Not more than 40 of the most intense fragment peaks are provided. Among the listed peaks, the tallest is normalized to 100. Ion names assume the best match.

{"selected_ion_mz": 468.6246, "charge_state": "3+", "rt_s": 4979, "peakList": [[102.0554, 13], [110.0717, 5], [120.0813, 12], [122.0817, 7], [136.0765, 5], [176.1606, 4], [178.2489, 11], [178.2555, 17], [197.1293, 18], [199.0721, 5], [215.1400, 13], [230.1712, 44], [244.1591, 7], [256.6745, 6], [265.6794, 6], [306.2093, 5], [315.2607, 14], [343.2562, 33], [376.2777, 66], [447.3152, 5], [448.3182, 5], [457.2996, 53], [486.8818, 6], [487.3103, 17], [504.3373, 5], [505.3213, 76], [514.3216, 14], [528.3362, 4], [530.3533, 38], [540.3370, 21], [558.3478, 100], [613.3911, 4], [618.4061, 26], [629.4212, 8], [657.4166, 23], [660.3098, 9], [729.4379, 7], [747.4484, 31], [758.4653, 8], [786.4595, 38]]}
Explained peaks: 102.0554 immonium E; 230.1712 cleaved tag; 244.1591 y2-H2O++; 315.2607 a1; 343.2562 b1; 376.2777 y1; 457.2996 b2; 487.3103 y2-H2O; 505.3213 y2; 530.3533 a3; 540.3370 b3-H2O; 558.3478 b3; 618.4061 y3; 629.4212 a4; 657.4166 b4; 729.4379 y4-H2O; 747.4484 y4; 758.4653 a5; 786.4595 b5
Peptide call: (tmt)-LNTVEIEK(tmt) - 0.99
Modified residues: a TMT 6/10/11-plex tag on the N-terminus and a TMT 6/10/11-plex tag on K8
Elemental formula: C57[13C]8H112N12[15N]2O19
Calculated mass: 1402.8437 Da
Error: +5.9 ppm
Backbone bonds with an ion: 7 of 7
Source protein: Uncharacterized protein (Dhaf_4653, B8FXP9)
Protein positions: 107-114
Taxon: Desulfitobacterium hafniense
Precursor neutral mass: 1402.852 Da
Order not fixed by the main ion series: none

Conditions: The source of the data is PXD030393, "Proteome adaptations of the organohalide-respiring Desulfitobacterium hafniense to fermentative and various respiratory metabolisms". The sample was prepared from Desulfitobacterium hafniense DCB-2. Experimental condition: strain: DCB-2; material: cells; extract: OFF-Gel peptide fraction; fraction: 03. The enzyme used for digestion was trypsin. Run on Orbitrap Fusion Lumos, fragmented with HCD.